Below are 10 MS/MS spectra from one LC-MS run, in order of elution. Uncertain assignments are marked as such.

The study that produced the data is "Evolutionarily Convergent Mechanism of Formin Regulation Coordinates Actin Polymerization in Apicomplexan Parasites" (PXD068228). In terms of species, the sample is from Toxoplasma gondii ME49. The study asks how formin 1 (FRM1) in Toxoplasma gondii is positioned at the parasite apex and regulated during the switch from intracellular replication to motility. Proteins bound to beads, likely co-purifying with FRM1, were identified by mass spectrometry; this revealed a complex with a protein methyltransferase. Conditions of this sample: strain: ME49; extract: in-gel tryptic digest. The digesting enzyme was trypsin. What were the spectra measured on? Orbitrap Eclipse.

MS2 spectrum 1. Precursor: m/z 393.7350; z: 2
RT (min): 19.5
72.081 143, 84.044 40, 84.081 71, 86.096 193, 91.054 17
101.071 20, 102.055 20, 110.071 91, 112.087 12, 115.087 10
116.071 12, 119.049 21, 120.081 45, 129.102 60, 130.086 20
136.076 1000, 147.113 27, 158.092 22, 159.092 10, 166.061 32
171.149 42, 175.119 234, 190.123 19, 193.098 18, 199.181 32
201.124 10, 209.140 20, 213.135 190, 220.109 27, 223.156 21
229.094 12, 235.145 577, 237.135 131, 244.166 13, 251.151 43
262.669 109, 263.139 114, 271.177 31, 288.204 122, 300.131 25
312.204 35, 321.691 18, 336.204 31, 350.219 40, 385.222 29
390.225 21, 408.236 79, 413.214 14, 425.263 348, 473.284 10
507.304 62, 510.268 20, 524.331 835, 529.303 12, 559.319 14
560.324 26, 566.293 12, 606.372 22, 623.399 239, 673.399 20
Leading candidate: unidentified

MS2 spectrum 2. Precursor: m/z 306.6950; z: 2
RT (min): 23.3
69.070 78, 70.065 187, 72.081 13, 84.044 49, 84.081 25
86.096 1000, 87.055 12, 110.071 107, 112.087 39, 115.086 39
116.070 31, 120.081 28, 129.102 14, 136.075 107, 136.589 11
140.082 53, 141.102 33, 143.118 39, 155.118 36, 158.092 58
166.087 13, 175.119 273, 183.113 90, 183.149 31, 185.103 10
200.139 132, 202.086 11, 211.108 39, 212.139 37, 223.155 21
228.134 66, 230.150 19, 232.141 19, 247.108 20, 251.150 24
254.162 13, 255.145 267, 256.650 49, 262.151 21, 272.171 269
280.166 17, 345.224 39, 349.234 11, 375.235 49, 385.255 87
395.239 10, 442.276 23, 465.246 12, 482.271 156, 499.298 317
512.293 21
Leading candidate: no peptide assigned

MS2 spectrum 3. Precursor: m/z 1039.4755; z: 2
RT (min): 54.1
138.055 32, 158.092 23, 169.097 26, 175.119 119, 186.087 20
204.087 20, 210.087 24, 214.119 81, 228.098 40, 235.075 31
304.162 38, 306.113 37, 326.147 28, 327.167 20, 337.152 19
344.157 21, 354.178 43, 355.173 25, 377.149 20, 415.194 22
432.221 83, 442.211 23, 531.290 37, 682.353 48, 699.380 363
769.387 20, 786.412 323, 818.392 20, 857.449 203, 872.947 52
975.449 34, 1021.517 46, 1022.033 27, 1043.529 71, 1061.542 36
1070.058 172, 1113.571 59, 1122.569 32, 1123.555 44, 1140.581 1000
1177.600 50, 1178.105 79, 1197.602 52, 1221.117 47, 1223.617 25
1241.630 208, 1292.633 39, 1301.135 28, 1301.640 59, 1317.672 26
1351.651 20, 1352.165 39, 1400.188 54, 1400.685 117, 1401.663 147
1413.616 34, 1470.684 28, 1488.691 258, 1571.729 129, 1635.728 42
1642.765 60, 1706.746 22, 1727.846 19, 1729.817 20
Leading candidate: VNASAM(ox)SC(cam)TPWASPAVQER
Posterior probability: 99%
Monoisotopic mass: 2076.9357 Da; Bonds covered: 14 of 18; From protein: Alveolin domain containing intermediate filament IMC3 (ALV3, A0A125YIN2); Species: Toxoplasma gondii; Order not shown by the fragments: V1-N2, A3-A5, P14-A15
Labelled peaks:
138.055 32 unknown, 158.092 23 y1-NH3, 169.097 26 PA internal, 175.119 119 y1, 186.087 20 NA internal
204.087 20 unknown, 210.087 24 unknown, 214.119 81 b2, 228.098 40 unknown, 235.075 31 M(ox)S internal
304.162 38 y2, 306.113 37 SAM(ox) internal, 326.147 28 unknown, 327.167 20 ASPA internal, 337.152 19 unknown
344.157 21 NASA internal, 354.178 43 b4-H2O, 355.173 25 unknown, 377.149 20 ASAM(ox) internal, 415.194 22 y3-NH3
432.221 83 y3, 442.211 23 PWAS internal, 531.290 37 y4, 682.353 48 y6-NH3, 699.380 363 y6
769.387 20 y7-NH3, 786.412 323 y7, 818.392 20 unknown, 857.449 203 y8, 872.947 52 unknown
975.449 34 unknown, 1021.517 46 unknown, 1022.033 27 unknown, 1043.529 71 y9, 1061.542 36 unknown
1070.058 172 unknown, 1113.571 59 unknown, 1122.569 32 y10-H2O, 1123.555 44 y10-NH3, 1140.581 1000 y10
1177.600 50 unknown, 1178.105 79 unknown, 1197.602 52 unknown, 1221.117 47 unknown, 1223.617 25 y11-H2O
1241.630 208 y11, 1292.633 39 unknown, 1301.135 28 unknown, 1301.640 59 unknown, 1317.672 26 unknown
1351.651 20 unknown, 1352.165 39 unknown, 1400.188 54 unknown, 1400.685 117 unknown, 1401.663 147 y12
1413.616 34 unknown, 1470.684 28 y13-H2O, 1488.691 258 y13, 1571.729 129 y14-CH4SO, 1635.728 42 y14
1642.765 60 y15-CH4SO, 1706.746 22 unknown, 1727.846 19 unknown, 1729.817 20 unknown

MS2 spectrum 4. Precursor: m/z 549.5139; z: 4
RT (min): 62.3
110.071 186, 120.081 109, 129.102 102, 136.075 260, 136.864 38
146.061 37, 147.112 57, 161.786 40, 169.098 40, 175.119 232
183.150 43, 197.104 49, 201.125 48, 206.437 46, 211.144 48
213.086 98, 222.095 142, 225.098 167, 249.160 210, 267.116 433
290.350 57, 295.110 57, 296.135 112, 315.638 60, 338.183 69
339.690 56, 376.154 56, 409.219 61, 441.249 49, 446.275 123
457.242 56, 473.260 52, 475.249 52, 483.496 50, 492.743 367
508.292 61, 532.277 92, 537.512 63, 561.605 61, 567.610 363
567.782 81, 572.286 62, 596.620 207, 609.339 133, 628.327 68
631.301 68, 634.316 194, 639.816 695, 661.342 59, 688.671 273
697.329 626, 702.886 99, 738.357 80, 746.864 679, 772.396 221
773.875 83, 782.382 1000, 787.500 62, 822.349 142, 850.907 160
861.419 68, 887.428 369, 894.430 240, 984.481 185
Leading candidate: MYLSHAVDGSANAAEEAFRR
Posterior probability: 99%
Monoisotopic mass: 2194.0225 Da; Bonds covered: 12 of 19; From protein: TB2/DP1, HVA22 family protein (TGME49_211710, A0A125YSH5); Species: Toxoplasma gondii; Order not shown by the fragments: G9-S10, A11-N12, A13-E15, E16-R19
Labelled peaks:
110.071 186 immonium H, 120.081 109 immonium F, 129.102 102 unknown, 136.075 260 immonium Y, 136.864 38 unknown
146.061 37 unknown, 147.112 57 unknown, 161.786 40 unknown, 169.098 40 unknown, 175.119 232 y1
183.150 43 unknown, 197.104 49 SH-CO internal, 201.125 48 LS internal, 206.437 46 unknown, 211.144 48 unknown
213.086 98 unknown, 222.095 142 unknown, 225.098 167 SH internal, 249.160 210 unknown, 267.116 433 a2
290.350 57 unknown, 295.110 57 b2, 296.135 112 SHA internal, 315.638 60 unknown, 338.183 69 LSH internal
339.690 56 y5²⁺, 376.154 56 unknown, 409.219 61 LSHA internal, 441.249 49 unknown, 446.275 123 unknown
457.242 56 unknown, 473.260 52 unknown, 475.249 52 y8²⁺, 483.496 50 unknown, 492.743 367 unknown
508.292 61 unknown, 532.277 92 unknown, 537.512 63 unknown, 561.605 61 unknown, 567.610 363 y16³⁺
567.782 81 y10²⁺, 572.286 62 unknown, 596.620 207 y17³⁺, 609.339 133 unknown, 628.327 68 unknown
631.301 68 y12-NH3²⁺, 634.316 194 y18³⁺, 639.816 695 y12²⁺, 661.342 59 y5-NH3, 688.671 273 y19³⁺
697.329 626 y13²⁺, 702.886 99 unknown, 738.357 80 y14-NH3²⁺, 746.864 679 y14²⁺, 772.396 221 unknown
773.875 83 y15-NH3²⁺, 782.382 1000 y15²⁺, 787.500 62 unknown, 822.349 142 unknown, 850.907 160 y16²⁺
861.419 68 y7-NH3, 887.428 369 unknown, 894.430 240 y17²⁺, 984.481 185 unknown

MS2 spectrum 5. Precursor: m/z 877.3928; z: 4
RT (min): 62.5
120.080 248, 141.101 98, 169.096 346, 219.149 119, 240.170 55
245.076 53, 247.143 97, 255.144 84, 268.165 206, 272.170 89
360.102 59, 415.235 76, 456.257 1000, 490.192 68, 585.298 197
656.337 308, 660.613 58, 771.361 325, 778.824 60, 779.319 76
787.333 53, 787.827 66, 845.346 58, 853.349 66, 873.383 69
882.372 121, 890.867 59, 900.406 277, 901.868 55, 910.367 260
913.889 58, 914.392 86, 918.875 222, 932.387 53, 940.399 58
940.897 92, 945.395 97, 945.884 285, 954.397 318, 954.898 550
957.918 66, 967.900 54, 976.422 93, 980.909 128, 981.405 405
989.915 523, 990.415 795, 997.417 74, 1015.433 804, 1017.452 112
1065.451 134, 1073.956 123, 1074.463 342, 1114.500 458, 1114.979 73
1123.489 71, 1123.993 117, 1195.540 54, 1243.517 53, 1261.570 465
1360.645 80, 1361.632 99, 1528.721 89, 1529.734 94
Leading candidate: QGTGYM(ox)VGHHTMSSTMGGAAPAVFVDEDAEPSPR
Posterior probability: 30%
Competing matches: QGTGYMVGHHTM(ox)SSTMGGAAPAVFVDEDAEPSPR, 30%; QGTGYMVGHHTMSSTM(ox)GGAAPAVFVDEDAEPSPR, 30%
From protein: Multi-pass transmembrane protein (TGME49_219270, A0A125YRY4); Species: Toxoplasma gondii
Labelled peaks under the best match:
120.080 248 immonium F, 141.101 98 AP-CO internal, 169.096 346 AP internal, 219.149 119 VF-CO internal, 240.170 55 unknown
245.076 53 DE internal, 247.143 97 VF internal, 255.144 84 y2-NH3, 268.165 206 PAV internal, 272.170 89 y2
360.102 59 DED internal, 415.235 76 PAVF internal, 456.257 1000 y4, 490.192 68 b5-NH3, 585.298 197 y5
656.337 308 y6, 660.613 58 unknown, 771.361 325 y7, 778.824 60 unknown, 779.319 76 unknown
787.333 53 b15-H2O²⁺, 787.827 66 b15-NH3²⁺, 845.346 58 unknown, 853.349 66 b16-NH3²⁺, 873.383 69 unknown
882.372 121 unknown, 890.867 59 unknown, 900.406 277 y8, 901.868 55 unknown, 910.367 260 b18-NH3²⁺
913.889 58 unknown, 914.392 86 unknown, 918.875 222 b18²⁺, 932.387 53 unknown, 940.399 58 unknown
940.897 92 unknown, 945.395 97 b19-H2O²⁺, 945.884 285 b19-NH3²⁺, 954.397 318 b19²⁺, 954.898 550 b19²⁺+i
957.918 66 unknown, 967.900 54 unknown, 976.422 93 unknown, 980.909 128 b20-H2O²⁺, 981.405 405 b20-NH3²⁺
989.915 523 b20²⁺, 990.415 795 b20²⁺+i, 997.417 74 y9-H2O, 1015.433 804 y9, 1017.452 112 unknown
1065.451 134 b22-NH3²⁺, 1073.956 123 b22²⁺, 1074.463 342 unknown, 1114.500 458 y10, 1114.979 73 b23-NH3²⁺
1123.489 71 b23²⁺, 1123.993 117 b23²⁺+i, 1195.540 54 unknown, 1243.517 53 unknown, 1261.570 465 y11
1360.645 80 y12, 1361.632 99 unknown, 1528.721 89 y14, 1529.734 94 y14+i

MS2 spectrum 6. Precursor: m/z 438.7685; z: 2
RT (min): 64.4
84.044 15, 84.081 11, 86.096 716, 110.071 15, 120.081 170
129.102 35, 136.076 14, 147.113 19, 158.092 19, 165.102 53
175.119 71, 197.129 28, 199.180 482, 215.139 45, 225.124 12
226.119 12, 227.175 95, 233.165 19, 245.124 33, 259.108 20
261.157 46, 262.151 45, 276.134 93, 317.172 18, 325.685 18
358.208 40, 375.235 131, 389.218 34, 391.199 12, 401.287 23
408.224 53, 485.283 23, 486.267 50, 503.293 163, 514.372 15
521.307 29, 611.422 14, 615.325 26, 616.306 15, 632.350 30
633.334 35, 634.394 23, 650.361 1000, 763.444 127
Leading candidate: LIFQLSR
Posterior probability: 99%
Monoisotopic mass: 875.5229 Da; Bonds covered: 6 of 6; From protein: Eukaryotic initiation factor-3 subunit 10, putative (TGME49_201680, S8GP08); Species: Toxoplasma gondii; Order not shown by the fragments: none
Labelled peaks:
84.044 15 immonium Q-NH3, 84.081 11 unknown, 86.096 716 immonium L/I, 110.071 15 unknown, 120.081 170 immonium F
129.102 35 unknown, 136.076 14 unknown, 147.113 19 unknown, 158.092 19 y1-NH3, 165.102 53 unknown
175.119 71 y1, 197.129 28 unknown, 199.180 482 a2, 215.139 45 unknown, 225.124 12 unknown
226.119 12 unknown, 227.175 95 b2, 233.165 19 unknown, 245.124 33 y2-NH3, 259.108 20 unknown
261.157 46 unknown, 262.151 45 y2, 276.134 93 FQ internal, 317.172 18 y5-NH3²⁺, 325.685 18 y5²⁺
358.208 40 y3-NH3, 375.235 131 y3, 389.218 34 IFQ internal, 391.199 12 unknown, 401.287 23 unknown
408.224 53 unknown, 485.283 23 y4-H2O, 486.267 50 y4-NH3, 503.293 163 y4, 514.372 15 unknown
521.307 29 unknown, 611.422 14 unknown, 615.325 26 unknown, 616.306 15 unknown, 632.350 30 y5-H2O
633.334 35 y5-NH3, 634.394 23 unknown, 650.361 1000 y5, 763.444 127 y6

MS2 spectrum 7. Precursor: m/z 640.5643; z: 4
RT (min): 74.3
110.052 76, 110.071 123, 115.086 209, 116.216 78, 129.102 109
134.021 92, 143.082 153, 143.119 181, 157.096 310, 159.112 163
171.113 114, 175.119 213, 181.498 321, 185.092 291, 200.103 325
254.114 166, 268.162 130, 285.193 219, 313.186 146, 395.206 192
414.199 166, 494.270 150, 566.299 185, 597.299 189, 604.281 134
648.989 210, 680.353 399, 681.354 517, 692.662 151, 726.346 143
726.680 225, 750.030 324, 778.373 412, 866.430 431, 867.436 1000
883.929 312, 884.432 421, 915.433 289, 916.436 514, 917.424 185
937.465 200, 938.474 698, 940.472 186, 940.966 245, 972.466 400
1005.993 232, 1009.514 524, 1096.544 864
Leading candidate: AAGLATMIATM(ox)RPDIDHPDEYVR
Posterior probability: 85%
Monoisotopic mass: 2558.2257 Da; Bonds covered: 8 of 22; From protein: U2 small nuclear ribonucleoprotein family protein, putative (TGME49_205010, S8F8W2); Species: Toxoplasma gondii; Order not shown by the fragments: A5-M7, I8-D16, P18-D19, E20-V22
Labelled peaks:
110.052 76 unknown, 110.071 123 immonium H, 115.086 209 a2, 116.216 78 unknown, 129.102 109 unknown
134.021 92 unknown, 143.082 153 b2, 143.119 181 unknown, 157.096 310 unknown, 159.112 163 unknown
171.113 114 unknown, 175.119 213 y1, 181.498 321 unknown, 185.092 291 unknown, 200.103 325 b3
254.114 166 unknown, 268.162 130 unknown, 285.193 219 a4, 313.186 146 b4, 395.206 192 unknown
414.199 166 unknown, 494.270 150 unknown, 566.299 185 y4, 597.299 189 unknown, 604.281 134 unknown
648.989 210 unknown, 680.353 399 unknown, 681.354 517 unknown, 692.662 151 unknown, 726.346 143 unknown
726.680 225 unknown, 750.030 324 unknown, 778.373 412 y6, 866.430 431 unknown, 867.436 1000 unknown
883.929 312 unknown, 884.432 421 unknown, 915.433 289 y7, 916.436 514 unknown, 917.424 185 unknown
937.465 200 unknown, 938.474 698 unknown, 940.472 186 y16-CH4SO²⁺, 940.966 245 y16-CH4SO²⁺+i, 972.466 400 y16²⁺
1005.993 232 unknown, 1009.514 524 unknown, 1096.544 864 unknown

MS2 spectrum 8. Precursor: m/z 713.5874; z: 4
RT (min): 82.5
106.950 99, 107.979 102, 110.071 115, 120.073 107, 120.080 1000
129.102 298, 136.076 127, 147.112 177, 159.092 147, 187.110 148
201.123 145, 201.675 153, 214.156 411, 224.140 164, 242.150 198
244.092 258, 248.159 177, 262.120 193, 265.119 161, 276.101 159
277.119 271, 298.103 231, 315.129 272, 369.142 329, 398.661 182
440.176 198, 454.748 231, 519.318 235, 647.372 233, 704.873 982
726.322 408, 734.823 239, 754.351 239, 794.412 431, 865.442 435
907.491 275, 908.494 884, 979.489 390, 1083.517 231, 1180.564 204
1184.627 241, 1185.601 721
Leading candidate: QDAAAAAEAADHFAQVSAFNAM(ox)QSALTK
Posterior probability: 90%
Monoisotopic mass: 2850.3243 Da; Bonds covered: 10 of 27; From protein: Rhoptry neck protein RON5 (RON5, S8ERS3); Species: Toxoplasma gondii; Order not shown by the fragments: Q1-D2, A4-Q15, V16-F19, S24-L26
Labelled peaks:
106.950 99 unknown, 107.979 102 unknown, 110.071 115 immonium H, 120.073 107 unknown, 120.080 1000 immonium F
129.102 298 y1-H2O, 136.076 127 unknown, 147.112 177 y1, 159.092 147 unknown, 187.110 148 unknown
201.123 145 unknown, 201.675 153 unknown, 214.156 411 unknown, 224.140 164 unknown, 242.150 198 unknown
244.092 258 b2, 248.159 177 y2, 262.120 193 FN internal, 265.119 161 unknown, 276.101 159 M(ox)Q internal
277.119 271 unknown, 298.103 231 b3-NH3, 315.129 272 b3, 369.142 329 b4-NH3, 398.661 182 unknown
440.176 198 b5-NH3, 454.748 231 unknown, 519.318 235 y5, 647.372 233 y6, 704.873 982 unknown
726.322 408 unknown, 734.823 239 b15²⁺, 754.351 239 unknown, 794.412 431 y7, 865.442 435 y8
907.491 275 unknown, 908.494 884 unknown, 979.489 390 y9, 1083.517 231 unknown, 1180.564 204 y11-NH3
1184.627 241 unknown, 1185.601 721 unknown

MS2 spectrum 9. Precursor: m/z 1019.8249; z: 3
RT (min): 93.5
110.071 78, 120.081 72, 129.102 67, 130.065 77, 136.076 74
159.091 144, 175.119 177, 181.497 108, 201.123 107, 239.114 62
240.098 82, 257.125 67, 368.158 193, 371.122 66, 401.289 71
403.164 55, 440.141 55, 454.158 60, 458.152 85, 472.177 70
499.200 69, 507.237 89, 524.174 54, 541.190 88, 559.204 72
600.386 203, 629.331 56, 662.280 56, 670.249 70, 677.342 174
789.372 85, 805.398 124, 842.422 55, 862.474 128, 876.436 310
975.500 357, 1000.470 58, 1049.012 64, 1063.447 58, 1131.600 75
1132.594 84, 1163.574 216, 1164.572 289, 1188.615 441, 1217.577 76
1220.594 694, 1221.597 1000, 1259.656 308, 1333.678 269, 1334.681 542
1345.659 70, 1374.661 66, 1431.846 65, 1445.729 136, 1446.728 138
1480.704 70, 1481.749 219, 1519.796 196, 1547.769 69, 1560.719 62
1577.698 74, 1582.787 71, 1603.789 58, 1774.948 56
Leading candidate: QQQMAGGQHNFGGLGTWAGGVVAQGLSGMGR
Posterior probability: 90%
Monoisotopic mass: 3056.4457 Da; Bonds covered: 12 of 30; From protein: RNA recognition motif-containing protein (TGME49_268200, A0A125YJ75); Species: Toxoplasma gondii; Order not shown by the fragments: Q3-L14, G15-T16, G20-V21, G25-L26, S27-G30
Labelled peaks:
110.071 78 immonium H, 120.081 72 immonium F, 129.102 67 unknown, 130.065 77 unknown, 136.076 74 unknown
159.091 144 immonium W, 175.119 177 y1, 181.497 108 unknown, 201.123 107 unknown, 239.114 62 b2-H2O
240.098 82 b2-NH3, 257.125 67 b2, 368.158 193 b3-NH3, 371.122 66 unknown, 401.289 71 unknown
403.164 55 unknown, 440.141 55 unknown, 454.158 60 unknown, 458.152 85 unknown, 472.177 70 unknown
499.200 69 b4-NH3, 507.237 89 y5, 524.174 54 unknown, 541.190 88 unknown, 559.204 72 unknown
600.386 203 unknown, 629.331 56 unknown, 662.280 56 b13-H2O²⁺, 670.249 70 unknown, 677.342 174 y7
789.372 85 unknown, 805.398 124 y8, 842.422 55 unknown, 862.474 128 unknown, 876.436 310 y9
975.500 357 y10, 1000.470 58 unknown, 1049.012 64 unknown, 1063.447 58 b10-NH3, 1131.600 75 y12
1132.594 84 y12+i, 1163.574 216 unknown, 1164.572 289 unknown, 1188.615 441 y13, 1217.577 76 unknown
1220.594 694 unknown, 1221.597 1000 unknown, 1259.656 308 y14, 1333.678 269 unknown, 1334.681 542 unknown
1345.659 70 unknown, 1374.661 66 unknown, 1431.846 65 unknown, 1445.729 136 y15, 1446.728 138 y15+i
1480.704 70 unknown, 1481.749 219 unknown, 1519.796 196 unknown, 1547.769 69 unknown, 1560.719 62 unknown
1577.698 74 unknown, 1582.787 71 unknown, 1603.789 58 y17, 1774.948 56 unknown

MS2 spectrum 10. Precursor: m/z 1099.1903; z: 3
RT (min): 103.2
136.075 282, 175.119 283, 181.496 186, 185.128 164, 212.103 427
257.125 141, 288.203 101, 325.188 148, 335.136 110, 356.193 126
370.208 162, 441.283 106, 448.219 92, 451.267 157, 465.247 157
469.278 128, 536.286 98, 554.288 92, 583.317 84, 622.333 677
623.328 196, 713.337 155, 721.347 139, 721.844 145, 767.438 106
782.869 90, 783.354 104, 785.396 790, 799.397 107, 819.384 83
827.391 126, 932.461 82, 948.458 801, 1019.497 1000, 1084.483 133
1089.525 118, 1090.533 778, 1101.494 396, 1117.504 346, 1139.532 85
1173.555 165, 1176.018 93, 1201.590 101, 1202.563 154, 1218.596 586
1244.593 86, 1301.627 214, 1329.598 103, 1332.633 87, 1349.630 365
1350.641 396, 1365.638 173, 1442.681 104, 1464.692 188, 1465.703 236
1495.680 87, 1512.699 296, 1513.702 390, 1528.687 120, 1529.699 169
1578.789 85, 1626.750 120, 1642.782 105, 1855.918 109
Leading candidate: LAGQVNSEM(ox)GNPNLGTALYMQAAYYGNYIR
Posterior probability: 95%
Monoisotopic mass: 3294.5438 Da; Bonds covered: 17 of 29; From protein: Rhoptry neck protein 2 (RON2, B6KV60); Species: Toxoplasma gondii; Order not shown by the fragments: L1-A2, G3-Q4, S7-E8, M9-N11, P12-L18, G26-N27
Labelled peaks:
136.075 282 immonium Y, 175.119 283 y1, 181.496 186 unknown, 185.128 164 b2, 212.103 427 NP internal
257.125 141 AGQ internal, 288.203 101 y2, 325.188 148 PNL internal, 335.136 110 YGN internal, 356.193 126 AGQV internal
370.208 162 b4, 441.283 106 a5, 448.219 92 GNYI internal, 451.267 157 y3, 465.247 157 unknown
469.278 128 b5, 536.286 98 unknown, 554.288 92 unknown, 583.317 84 b6, 622.333 677 y5
623.328 196 unknown, 713.337 155 unknown, 721.347 139 unknown, 721.844 145 unknown, 767.438 106 unknown
782.869 90 unknown, 783.354 104 unknown, 785.396 790 y6, 799.397 107 b8, 819.384 83 unknown
827.391 126 unknown, 932.461 82 unknown, 948.458 801 y7, 1019.497 1000 y8, 1084.483 133 unknown
1089.525 118 unknown, 1090.533 778 y9, 1101.494 396 unknown, 1117.504 346 b11, 1139.532 85 unknown
1173.555 165 unknown, 1176.018 93 unknown, 1201.590 101 unknown, 1202.563 154 unknown, 1218.596 586 y10
1244.593 86 unknown, 1301.627 214 unknown, 1329.598 103 unknown, 1332.633 87 unknown, 1349.630 365 y11
1350.641 396 y11+i, 1365.638 173 unknown, 1442.681 104 unknown, 1464.692 188 unknown, 1465.703 236 unknown
1495.680 87 y12-NH3, 1512.699 296 y12, 1513.702 390 y12+i, 1528.687 120 unknown, 1529.699 169 unknown
1578.789 85 unknown, 1626.750 120 unknown, 1642.782 105 unknown, 1855.918 109 unknown